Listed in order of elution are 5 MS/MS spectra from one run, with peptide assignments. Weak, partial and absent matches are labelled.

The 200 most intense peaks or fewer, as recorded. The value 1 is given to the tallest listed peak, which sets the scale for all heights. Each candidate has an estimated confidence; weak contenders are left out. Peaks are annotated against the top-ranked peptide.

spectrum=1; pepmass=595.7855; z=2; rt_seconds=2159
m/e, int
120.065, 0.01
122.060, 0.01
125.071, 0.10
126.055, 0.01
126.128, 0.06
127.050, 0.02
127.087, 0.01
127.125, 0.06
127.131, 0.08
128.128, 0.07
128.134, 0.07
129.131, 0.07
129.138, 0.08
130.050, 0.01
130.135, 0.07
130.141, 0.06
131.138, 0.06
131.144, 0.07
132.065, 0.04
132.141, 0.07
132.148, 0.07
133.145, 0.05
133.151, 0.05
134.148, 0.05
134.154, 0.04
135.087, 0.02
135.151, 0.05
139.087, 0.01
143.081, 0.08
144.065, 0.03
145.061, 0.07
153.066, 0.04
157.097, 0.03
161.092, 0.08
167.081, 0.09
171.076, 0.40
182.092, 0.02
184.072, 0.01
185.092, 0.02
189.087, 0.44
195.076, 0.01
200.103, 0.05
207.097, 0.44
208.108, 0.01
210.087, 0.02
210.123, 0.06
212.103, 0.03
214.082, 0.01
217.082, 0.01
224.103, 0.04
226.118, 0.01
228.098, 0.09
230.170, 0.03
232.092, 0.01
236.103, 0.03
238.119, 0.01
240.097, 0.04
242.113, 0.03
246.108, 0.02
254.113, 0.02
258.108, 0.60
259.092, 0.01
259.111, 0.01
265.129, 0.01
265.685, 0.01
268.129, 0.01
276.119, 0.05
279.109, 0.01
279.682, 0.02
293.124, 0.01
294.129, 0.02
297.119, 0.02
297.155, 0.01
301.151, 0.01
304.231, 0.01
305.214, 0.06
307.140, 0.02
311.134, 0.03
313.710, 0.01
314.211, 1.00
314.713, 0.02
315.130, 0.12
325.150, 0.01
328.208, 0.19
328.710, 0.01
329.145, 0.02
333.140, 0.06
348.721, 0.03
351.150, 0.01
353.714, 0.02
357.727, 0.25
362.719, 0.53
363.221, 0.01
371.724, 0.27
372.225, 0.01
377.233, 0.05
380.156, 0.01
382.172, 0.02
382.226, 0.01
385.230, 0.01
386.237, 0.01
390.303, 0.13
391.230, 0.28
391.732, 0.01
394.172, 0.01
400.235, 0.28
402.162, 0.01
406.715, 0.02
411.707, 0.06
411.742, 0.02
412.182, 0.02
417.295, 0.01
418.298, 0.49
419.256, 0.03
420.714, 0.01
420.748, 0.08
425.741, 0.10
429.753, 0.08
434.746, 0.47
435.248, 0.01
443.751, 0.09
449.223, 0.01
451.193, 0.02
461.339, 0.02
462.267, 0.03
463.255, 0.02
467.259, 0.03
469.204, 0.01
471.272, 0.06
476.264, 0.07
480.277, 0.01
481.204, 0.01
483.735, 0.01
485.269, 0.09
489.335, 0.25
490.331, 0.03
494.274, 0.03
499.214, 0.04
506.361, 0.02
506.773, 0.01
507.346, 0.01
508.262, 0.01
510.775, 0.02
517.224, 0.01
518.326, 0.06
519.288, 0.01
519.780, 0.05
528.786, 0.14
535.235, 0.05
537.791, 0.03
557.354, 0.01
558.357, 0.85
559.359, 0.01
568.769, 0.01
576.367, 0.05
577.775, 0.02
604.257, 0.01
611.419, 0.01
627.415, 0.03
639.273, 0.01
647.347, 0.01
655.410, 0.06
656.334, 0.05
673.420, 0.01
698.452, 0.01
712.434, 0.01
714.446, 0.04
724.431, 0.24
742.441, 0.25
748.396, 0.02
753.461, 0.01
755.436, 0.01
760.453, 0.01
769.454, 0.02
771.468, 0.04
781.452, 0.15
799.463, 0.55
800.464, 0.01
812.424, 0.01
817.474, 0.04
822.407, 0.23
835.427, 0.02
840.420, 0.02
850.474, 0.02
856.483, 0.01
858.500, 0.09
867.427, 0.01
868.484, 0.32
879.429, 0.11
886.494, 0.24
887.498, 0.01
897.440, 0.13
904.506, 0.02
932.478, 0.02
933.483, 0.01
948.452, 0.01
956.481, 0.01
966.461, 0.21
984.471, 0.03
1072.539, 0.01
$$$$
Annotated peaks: 207.10 = y2 +TS; 294.13 = y3 +S; 351.15 = y4 +G; 535.24 = y6 +PS; 418.30 = b1 +(tmtpro)-L; 489.34 = b2 +A; 656.33 = b3 +S(ph); 840.42 = b5 +PS; 897.44 = b6 +G; 984.47 = b7 +S; 189.09 = y2-H2O; 276.12 = y3-H2O; 333.14 = y4-H2O; 517.22 = y6-H2O; 604.26 = y7-H3PO4; 558.36 = b3-H3PO4; 655.41 = b4-H3PO4; 742.44 = b5-H3PO4; 822.41 = b5-H2O; 799.46 = b6-H3PO4; 879.43 = b6-H2O; 886.49 = b7-H3PO4; 966.46 = b7-H2O; 390.30 = a1; 461.34 = a2; 812.42 = a5; 956.48 = a7; 214.08 = int(SGS-H2O); 224.10 = int(PSG-H2O); 228.10 = int(GST-H2O); 232.09 = int(SGS); 242.11 = int(PSG); 246.11 = int(GST); 329.15 = int(PSGS); 305.21 = cleaved tag; 126.13 = reporter; 127.13 = reporter; 127.13 = reporter; 128.13 = reporter; 128.13 = reporter; 129.13 = reporter; 129.14 = reporter; 130.14 = reporter; 130.14 = reporter; 131.14 = reporter; 131.14 = reporter; 132.14 = reporter; 132.15 = reporter; 133.15 = reporter; 133.15 = reporter; 134.15 = reporter; 134.15 = reporter; 135.15 = reporter; 559.36 = b3-H3PO4 M+1; 800.46 = b6-H3PO4 M+1; 887.50 = b7-H3PO4 M+1
First choice: (tmtpro)-LAS(ph)PSGSTS, probability 99%
Modified residues: a TMTpro tag on the N-terminus and phosphorylation on S3 | Backbone bonds with an ion: 6 of 8 | Termini: one end was not made by the enzyme

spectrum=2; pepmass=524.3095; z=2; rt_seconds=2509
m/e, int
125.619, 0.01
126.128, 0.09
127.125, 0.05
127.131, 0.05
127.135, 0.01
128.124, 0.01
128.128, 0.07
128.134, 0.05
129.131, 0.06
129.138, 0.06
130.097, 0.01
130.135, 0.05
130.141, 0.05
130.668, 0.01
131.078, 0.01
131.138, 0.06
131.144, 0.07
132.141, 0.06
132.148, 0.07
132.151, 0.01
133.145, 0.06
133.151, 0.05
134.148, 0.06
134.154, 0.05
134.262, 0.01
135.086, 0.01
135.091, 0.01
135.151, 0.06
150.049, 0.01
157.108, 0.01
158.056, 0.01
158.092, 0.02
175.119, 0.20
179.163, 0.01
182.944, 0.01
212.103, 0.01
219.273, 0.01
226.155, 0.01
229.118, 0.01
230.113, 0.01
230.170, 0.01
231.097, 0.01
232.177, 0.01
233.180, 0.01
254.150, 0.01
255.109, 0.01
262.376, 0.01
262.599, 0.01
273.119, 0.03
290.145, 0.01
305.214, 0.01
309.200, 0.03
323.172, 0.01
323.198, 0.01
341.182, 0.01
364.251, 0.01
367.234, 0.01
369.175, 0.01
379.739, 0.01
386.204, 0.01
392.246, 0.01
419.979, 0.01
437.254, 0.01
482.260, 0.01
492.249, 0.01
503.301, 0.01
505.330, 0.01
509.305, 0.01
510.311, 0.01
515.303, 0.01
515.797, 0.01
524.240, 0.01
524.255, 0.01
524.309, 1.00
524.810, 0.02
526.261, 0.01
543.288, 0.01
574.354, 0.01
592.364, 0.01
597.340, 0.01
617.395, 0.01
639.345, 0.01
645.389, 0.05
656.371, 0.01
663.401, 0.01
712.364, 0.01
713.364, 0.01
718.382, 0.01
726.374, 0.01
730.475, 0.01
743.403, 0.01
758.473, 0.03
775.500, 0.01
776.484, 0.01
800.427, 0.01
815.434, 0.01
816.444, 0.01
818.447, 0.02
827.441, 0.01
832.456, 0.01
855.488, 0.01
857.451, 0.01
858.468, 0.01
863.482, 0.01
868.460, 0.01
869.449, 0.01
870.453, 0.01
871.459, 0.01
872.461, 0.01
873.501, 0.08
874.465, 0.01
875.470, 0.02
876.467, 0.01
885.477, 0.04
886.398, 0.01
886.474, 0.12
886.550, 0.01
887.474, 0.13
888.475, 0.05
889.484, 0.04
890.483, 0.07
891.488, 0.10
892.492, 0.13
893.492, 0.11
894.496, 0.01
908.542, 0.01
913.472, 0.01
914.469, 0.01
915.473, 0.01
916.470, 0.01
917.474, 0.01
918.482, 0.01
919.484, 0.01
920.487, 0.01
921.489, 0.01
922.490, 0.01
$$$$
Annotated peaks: -
First choice: no reliable match

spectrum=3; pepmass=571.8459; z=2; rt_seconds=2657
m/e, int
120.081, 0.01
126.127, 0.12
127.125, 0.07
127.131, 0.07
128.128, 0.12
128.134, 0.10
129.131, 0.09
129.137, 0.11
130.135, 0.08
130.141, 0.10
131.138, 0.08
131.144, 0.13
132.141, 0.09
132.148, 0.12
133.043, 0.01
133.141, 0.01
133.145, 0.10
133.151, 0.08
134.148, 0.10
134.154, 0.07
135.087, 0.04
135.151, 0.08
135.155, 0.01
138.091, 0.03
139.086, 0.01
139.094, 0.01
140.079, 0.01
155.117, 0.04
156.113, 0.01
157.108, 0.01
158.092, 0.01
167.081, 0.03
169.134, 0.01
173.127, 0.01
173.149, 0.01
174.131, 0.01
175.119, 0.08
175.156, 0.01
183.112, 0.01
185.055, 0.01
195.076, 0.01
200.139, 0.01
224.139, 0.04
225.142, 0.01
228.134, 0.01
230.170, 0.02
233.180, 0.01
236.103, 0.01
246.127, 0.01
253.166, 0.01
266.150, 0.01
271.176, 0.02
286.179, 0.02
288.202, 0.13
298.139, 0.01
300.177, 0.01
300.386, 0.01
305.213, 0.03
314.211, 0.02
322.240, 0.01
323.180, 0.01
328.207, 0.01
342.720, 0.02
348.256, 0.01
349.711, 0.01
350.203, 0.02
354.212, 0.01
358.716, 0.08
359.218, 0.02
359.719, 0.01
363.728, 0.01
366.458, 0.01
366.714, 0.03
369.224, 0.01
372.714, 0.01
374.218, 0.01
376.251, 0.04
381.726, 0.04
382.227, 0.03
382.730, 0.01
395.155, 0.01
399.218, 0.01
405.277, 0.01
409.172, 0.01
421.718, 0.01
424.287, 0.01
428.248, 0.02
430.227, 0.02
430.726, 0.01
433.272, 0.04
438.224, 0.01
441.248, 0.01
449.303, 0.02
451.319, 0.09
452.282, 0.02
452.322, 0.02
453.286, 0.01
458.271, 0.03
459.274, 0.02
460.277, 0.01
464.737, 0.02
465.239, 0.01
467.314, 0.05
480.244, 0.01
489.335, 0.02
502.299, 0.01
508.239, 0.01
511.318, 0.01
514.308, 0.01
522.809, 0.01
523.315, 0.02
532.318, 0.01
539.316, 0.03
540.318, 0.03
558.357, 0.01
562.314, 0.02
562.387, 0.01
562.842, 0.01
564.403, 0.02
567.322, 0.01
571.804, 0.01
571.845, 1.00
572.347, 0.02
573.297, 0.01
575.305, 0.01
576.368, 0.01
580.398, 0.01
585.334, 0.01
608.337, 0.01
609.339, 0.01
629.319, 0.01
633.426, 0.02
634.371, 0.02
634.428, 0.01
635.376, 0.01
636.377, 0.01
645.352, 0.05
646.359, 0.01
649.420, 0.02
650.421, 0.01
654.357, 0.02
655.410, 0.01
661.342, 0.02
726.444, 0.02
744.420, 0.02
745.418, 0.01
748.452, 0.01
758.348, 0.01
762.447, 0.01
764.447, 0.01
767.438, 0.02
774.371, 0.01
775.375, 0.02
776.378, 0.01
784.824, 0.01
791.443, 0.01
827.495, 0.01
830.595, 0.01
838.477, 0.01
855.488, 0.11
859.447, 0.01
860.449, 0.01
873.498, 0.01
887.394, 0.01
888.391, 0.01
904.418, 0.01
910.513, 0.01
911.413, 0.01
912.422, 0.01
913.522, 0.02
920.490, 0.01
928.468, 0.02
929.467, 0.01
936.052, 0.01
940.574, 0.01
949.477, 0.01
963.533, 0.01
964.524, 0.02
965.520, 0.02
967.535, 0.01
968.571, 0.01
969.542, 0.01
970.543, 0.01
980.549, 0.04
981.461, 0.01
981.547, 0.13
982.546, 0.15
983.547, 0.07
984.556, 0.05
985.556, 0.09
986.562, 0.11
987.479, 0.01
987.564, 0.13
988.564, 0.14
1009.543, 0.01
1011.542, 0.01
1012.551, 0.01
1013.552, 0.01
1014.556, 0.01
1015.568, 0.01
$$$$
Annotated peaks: 175.12 = y1 +R; 288.20 = y2 +L; 585.33 = y5 +PAE; 654.36 = y6 +S(-h2o); 767.44 = y7 +L; 376.25 = b1 +(tmtpro)-A; 489.34 = b2 +L; 558.36 = b3 +S(-h2o); 655.41 = b4 +P; 726.44 = b5 +A; 855.49 = b6 +E; 968.57 = b7 +L; 157.11 = y1-H2O; 158.09 = y1-NH3; 271.18 = y2-NH3; 567.32 = y5-H2O; 348.26 = a1; 827.50 = a6; 940.57 = a7; 562.84 = precursor-H2O(2+); 571.85 = precursor(2+); 305.21 = cleaved tag; 126.13 = reporter; 127.13 = reporter; 127.13 = reporter; 128.13 = reporter; 128.13 = reporter; 129.13 = reporter; 129.14 = reporter; 130.14 = reporter; 130.14 = reporter; 131.14 = reporter; 131.14 = reporter; 132.14 = reporter; 132.15 = reporter; 133.14 = reporter; 133.15 = reporter; 133.15 = reporter; 134.15 = reporter; 134.15 = reporter; 135.15 = reporter; 135.16 = reporter; 572.35 = precursor(2+) M+1
First choice: (tmtpro)-ALS(-h2o)PAELR, probability 90%
Modified residues: a TMTpro tag on the N-terminus and dehydration on S3 | Backbone bonds with an ion: 7 of 7

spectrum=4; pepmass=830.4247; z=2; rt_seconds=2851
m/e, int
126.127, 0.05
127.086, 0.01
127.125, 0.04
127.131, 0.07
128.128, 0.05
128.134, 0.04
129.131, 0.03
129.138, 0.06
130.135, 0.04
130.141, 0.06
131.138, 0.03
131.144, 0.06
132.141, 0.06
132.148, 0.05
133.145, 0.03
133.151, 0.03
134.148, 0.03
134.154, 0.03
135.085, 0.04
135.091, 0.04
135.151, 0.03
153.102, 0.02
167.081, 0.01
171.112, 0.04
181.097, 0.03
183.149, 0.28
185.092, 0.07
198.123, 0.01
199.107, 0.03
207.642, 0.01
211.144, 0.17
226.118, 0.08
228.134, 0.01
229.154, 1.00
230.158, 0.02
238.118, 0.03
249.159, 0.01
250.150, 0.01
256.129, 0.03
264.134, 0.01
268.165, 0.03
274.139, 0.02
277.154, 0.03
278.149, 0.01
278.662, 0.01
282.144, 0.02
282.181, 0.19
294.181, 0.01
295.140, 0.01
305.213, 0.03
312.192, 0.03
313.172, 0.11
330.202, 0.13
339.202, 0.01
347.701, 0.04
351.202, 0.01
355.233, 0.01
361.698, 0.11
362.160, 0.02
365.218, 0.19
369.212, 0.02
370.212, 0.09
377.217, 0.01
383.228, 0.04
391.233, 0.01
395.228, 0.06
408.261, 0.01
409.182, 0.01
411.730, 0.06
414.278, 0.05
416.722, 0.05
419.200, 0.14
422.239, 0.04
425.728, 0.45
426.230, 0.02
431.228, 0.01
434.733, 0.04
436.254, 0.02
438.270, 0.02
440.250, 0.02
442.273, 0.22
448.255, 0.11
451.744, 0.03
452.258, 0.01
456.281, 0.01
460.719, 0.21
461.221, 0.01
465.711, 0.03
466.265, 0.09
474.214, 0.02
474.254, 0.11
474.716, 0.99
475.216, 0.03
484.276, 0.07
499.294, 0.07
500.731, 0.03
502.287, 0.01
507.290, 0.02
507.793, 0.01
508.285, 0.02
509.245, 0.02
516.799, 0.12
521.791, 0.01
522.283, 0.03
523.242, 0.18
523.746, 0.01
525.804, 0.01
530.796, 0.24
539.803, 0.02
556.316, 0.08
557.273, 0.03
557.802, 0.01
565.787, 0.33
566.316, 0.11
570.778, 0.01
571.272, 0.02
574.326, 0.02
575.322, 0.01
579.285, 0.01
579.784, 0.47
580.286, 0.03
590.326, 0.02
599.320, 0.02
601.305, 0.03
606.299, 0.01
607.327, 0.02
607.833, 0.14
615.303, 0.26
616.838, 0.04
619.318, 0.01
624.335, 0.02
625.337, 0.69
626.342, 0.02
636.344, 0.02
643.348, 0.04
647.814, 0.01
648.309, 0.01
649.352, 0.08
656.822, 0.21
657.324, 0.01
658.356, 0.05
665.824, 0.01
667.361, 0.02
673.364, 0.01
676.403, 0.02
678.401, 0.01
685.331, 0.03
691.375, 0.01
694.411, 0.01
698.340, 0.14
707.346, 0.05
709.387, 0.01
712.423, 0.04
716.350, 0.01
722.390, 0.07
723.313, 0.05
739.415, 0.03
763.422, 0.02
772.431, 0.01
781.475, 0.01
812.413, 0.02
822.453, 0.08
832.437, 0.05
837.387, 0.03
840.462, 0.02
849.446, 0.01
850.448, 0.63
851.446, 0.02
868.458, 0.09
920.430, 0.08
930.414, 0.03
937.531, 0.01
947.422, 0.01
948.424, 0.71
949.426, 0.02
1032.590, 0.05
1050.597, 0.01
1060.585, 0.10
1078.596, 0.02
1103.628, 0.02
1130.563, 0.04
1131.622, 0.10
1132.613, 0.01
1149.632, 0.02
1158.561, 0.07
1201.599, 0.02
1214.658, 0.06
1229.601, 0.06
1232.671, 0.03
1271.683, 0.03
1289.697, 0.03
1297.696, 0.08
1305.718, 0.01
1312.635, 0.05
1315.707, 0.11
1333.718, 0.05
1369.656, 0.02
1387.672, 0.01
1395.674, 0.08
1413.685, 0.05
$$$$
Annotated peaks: 229.15 = y2 +PL; 330.20 = y3 +T; 502.29 = y5 +AT; 712.42 = y7 +PL; 937.53 = y9 +PQ; 442.27 = b1 +(tmtpro)-H; 499.29 = b2 +G; 556.32 = b3 +G; 723.31 = b4 +S(ph); 948.42 = b6 +PQ; 474.72 = b6(2+); 523.24 = b7(2+) +P; 1158.56 = b8 +L; 579.78 = b8(2+); 1229.60 = b9 +A; 615.30 = b9(2+); 665.82 = b10(2+) +T; 716.35 = b11(2+) +T; 211.14 = y2-H2O; 312.19 = y3-H2O; 484.28 = y5-H2O; 694.41 = y7-H2O; 625.34 = b4-H3PO4; 722.39 = b5-H3PO4; 850.45 = b6-H3PO4; 930.41 = b6-H2O; 425.73 = b6-H3PO4(2+); 465.71 = b6-H2O(2+); 474.25 = b7-H3PO4(2+); 1060.59 = b8-H3PO4; 530.80 = b8-H3PO4(2+); 570.78 = b8-H2O(2+); 571.27 = b8-NH3(2+); 1131.62 = b9-H3PO4; 566.32 = b9-H3PO4(2+); 606.30 = b9-H2O(2+); 1232.67 = b10-H3PO4; 1312.64 = b10-H2O; 616.84 = b10-H3PO4(2+); 656.82 = b10-H2O(2+); 1333.72 = b11-H3PO4; 1413.69 = b11-H2O; 667.36 = b11-H3PO4(2+); 707.35 = b11-H2O(2+); 414.28 = a1; 920.43 = a6; 1130.56 = a8; 1201.60 = a9; 171.11 = int(TP-CO); 181.10 = int(TP-H2O); 198.12 = int(PQ-CO); 199.11 = int(TP); 226.12 = int(PQ); 256.13 = int(ATT-H2O); 274.14 = int(ATT); 282.18 = int(PLA); 339.20 = int(QPL); 383.23 = int(PLAT); 436.25 = int(PQPL); 507.29 = int(PQPLA); 305.21 = cleaved tag; 126.13 = reporter; 127.13 = reporter; 127.13 = reporter; 128.13 = reporter; 128.13 = reporter; 129.13 = reporter; 129.14 = reporter; 130.14 = reporter; 130.14 = reporter; 131.14 = reporter; 131.14 = reporter; 132.14 = reporter; 132.15 = reporter; 133.15 = reporter; 133.15 = reporter; 134.15 = reporter; 134.15 = reporter; 135.15 = reporter; 230.16 = y2 M+1; 426.23 = b6-H3PO4(2+) M+1; 475.22 = b6(2+) M+1; 523.75 = b7(2+) M+1; 580.29 = b8(2+) M+1; 626.34 = b4-H3PO4 M+1; 657.32 = b10-H2O(2+) M+1; 851.45 = b6-H3PO4 M+1; 949.43 = b6 M+1
First choice: (tmtpro)-HGGS(ph)PQPLATTPL, probability 99%
Modified residues: a TMTpro tag on the N-terminus and phosphorylation on S4 | Backbone bonds with an ion: 10 of 12 | Termini: one end was not made by the enzyme

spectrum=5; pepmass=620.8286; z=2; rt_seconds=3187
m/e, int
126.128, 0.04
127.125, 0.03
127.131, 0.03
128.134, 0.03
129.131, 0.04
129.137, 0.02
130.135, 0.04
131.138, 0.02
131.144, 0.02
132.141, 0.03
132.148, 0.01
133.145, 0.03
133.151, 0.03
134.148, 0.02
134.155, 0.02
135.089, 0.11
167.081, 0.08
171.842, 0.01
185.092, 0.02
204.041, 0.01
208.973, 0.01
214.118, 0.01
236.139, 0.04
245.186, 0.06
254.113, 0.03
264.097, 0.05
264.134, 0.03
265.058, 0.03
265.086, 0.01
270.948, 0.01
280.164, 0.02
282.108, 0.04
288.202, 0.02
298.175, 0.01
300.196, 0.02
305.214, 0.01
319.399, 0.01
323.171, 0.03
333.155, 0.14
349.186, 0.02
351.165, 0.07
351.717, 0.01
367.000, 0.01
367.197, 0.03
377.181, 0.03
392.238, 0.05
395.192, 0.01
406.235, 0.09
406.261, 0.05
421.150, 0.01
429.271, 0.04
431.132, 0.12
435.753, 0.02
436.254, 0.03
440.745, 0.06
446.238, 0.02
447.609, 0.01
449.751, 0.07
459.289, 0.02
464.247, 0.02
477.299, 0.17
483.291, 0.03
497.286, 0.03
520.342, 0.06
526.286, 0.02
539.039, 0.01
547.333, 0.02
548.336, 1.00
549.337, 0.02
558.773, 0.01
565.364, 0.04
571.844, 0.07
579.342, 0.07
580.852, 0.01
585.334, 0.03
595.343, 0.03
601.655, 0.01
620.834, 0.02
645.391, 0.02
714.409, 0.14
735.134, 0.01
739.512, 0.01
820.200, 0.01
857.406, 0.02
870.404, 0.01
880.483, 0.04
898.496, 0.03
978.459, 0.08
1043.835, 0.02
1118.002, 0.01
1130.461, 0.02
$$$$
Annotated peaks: 245.19 = y2 +LL; 429.27 = y4 +PS; 406.26 = b1 +(tmtpro)-T; 477.30 = b2 +A; 548.34 = b3 +A; 645.39 = b4 +P; 595.34 = y6-H3PO4; 459.29 = b2-H2O; 714.41 = b5-H3PO4; 898.50 = b7-H3PO4; 978.46 = b7-H2O; 520.34 = a3; 571.84 = precursor-H3PO4(2+); 167.08 = int(PS-H2O); 185.09 = int(PS); 265.06 = int(PS(ph)); 280.16 = int(PSL-H2O); 298.18 = int(PSL); 305.21 = cleaved tag; 126.13 = reporter; 127.13 = reporter; 127.13 = reporter; 128.13 = reporter; 129.13 = reporter; 129.14 = reporter; 130.14 = reporter; 131.14 = reporter; 131.14 = reporter; 132.14 = reporter; 132.15 = reporter; 133.15 = reporter; 133.15 = reporter; 134.15 = reporter; 134.16 = reporter; 549.34 = b3 M+1
First choice: (tmtpro)-TAAPS(ph)PSLL, probability 99%
Modified residues: a TMTpro tag on the N-terminus and phosphorylation on S5 | Backbone bonds with an ion: 6 of 8 | Termini: one end was not made by the enzyme

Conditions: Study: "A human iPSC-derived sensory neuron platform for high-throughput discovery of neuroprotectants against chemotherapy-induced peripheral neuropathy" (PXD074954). The sample under study is from Homo sapiens. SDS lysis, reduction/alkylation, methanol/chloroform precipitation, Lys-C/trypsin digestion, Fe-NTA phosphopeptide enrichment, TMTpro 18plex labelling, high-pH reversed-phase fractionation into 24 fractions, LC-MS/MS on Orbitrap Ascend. Sample conditions: run type: fraction series; extract: Fe-NTA phosphopeptide enrichment; fraction: 23. Proteolytic enzyme: trypsin. Acquired on Orbitrap Ascend with HCD.